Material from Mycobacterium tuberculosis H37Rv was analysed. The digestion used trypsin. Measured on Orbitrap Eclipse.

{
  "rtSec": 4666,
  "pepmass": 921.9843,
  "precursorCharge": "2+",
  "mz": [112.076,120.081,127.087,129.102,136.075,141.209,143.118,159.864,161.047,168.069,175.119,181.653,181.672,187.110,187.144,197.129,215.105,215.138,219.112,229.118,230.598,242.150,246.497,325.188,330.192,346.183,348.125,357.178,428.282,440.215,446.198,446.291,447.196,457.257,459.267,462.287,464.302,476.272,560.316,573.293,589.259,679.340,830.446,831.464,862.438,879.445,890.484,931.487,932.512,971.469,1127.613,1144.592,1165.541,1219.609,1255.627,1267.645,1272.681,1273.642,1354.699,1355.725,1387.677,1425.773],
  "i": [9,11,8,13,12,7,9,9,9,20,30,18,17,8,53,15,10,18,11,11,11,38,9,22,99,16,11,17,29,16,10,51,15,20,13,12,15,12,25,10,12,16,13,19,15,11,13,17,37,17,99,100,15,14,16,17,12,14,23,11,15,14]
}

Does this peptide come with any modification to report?
None to report.

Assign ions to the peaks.
y1	175.119
y3	346.183
y4	459.267
y5	560.316
y8	831.464
y9	932.512
y11	1144.592
y13	1387.677
b2	215.138
y12-NH3	1255.627
b2-H2O	197.129
b4-H2O	325.188
a2	187.144
internal-IAG	242.150
internal-LDQ	357.178

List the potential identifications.
TIAGLDQPDTGTITINGR
ID confidence: very high

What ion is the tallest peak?
Identity of m/z 1144.592: y11 - the last 11 residues (PDTGTITINGR), charge 1+.

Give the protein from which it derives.
Sulfate/thiosulfate import ATP-binding protein CysA (cysA, P9WQM1), residues 49 to 66.